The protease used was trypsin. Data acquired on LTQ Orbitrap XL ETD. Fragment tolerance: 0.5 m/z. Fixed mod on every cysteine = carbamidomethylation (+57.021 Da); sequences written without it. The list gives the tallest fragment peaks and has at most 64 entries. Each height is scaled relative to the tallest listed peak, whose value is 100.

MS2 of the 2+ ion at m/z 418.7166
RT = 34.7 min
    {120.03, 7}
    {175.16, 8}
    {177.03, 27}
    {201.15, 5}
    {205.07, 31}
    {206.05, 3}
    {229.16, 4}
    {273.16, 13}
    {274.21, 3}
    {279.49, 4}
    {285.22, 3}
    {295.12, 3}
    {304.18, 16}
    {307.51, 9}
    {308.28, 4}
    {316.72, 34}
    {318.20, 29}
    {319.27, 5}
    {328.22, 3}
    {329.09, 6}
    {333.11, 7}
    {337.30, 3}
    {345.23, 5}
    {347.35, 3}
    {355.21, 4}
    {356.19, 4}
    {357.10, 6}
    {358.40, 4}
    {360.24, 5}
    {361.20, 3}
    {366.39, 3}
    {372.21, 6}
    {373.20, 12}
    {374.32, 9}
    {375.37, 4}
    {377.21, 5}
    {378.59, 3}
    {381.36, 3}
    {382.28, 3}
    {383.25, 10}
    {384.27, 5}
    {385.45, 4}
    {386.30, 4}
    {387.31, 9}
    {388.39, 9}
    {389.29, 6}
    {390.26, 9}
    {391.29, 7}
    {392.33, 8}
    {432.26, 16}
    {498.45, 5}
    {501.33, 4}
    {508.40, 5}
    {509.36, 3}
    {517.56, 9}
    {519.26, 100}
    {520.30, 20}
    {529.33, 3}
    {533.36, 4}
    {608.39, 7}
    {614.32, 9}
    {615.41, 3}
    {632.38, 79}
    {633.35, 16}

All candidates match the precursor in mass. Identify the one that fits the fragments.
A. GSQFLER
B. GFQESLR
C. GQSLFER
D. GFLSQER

Candidate D, GFLSQER.

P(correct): 0.99
Fragment assignments: {"imm F": 120.03, "y1": 175.16, "a2": 177.03, "b2": 205.07, "y2": 304.18, "y5^2": 316.72, "b3": 318.20, "b4-18": 387.31, "y6^2": 390.26, "y3": 432.26, "y4-18": 501.33, "y4": 519.26, "y4+i": 520.30, "b5": 533.36, "y5-18": 614.32, "y5": 632.38, "y5+i": 633.35}